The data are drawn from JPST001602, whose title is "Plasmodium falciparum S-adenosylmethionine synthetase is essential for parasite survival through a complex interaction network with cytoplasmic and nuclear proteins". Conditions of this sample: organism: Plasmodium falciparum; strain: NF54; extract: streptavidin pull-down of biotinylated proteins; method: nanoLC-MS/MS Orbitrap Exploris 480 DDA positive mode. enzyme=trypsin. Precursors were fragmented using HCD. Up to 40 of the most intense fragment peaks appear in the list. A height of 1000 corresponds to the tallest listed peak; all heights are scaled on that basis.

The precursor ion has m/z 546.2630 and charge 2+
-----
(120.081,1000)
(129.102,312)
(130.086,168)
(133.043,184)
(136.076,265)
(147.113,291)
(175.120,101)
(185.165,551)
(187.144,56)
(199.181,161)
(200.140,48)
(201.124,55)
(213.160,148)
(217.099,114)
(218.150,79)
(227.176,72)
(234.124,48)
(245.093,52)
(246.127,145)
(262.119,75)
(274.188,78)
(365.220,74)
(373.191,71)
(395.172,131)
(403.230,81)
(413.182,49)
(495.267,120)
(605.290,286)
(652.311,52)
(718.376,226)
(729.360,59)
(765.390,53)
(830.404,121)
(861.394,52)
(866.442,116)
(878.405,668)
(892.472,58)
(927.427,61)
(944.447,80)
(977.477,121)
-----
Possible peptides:
1) FNTSNYFAK	99%
Mods: none
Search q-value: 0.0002
Observed mass: 1090.511 Da
Order not shown by the fragments: S4-Y6
Peak labels:
-----
(120.081,1000) immonium F
(129.102,312) y1-H2O
(130.086,168) y1-NH3
(133.043,184) unknown
(136.076,265) immonium Y
(147.113,291) y1
(175.120,101) unknown
(185.165,551) unknown
(187.144,56) unknown
(199.181,161) unknown
(200.140,48) y2-H2O
(201.124,55) y2-NH3
(213.160,148) unknown
(217.099,114) unknown
(218.150,79) y2
(227.176,72) unknown
(234.124,48) a2
(245.093,52) b2-NH3
(246.127,145) unknown
(262.119,75) b2
(274.188,78) unknown
(365.220,74) y3
(373.191,71) unknown
(395.172,131) unknown
(403.230,81) unknown
(413.182,49) unknown
(495.267,120) unknown
(605.290,286) unknown
(652.311,52) unknown
(718.376,226) unknown
(729.360,59) y6
(765.390,53) unknown
(830.404,121) y7
(861.394,52) unknown
(866.442,116) unknown
(878.405,668) unknown
(892.472,58) unknown
(927.427,61) y8-NH3
(944.447,80) y8
(977.477,121) unknown
-----
Probable co-eluting peptide: IVC(+57.02)LSDEVR, charge 2, m/z 545.78; its peaks: 175.120 = y1, 213.160 = b2, 274.188 = y2, 373.191 = b3, 403.230 = y3, 605.290 = y5, 718.376 = y6, 878.405 = y7, 977.477 = y8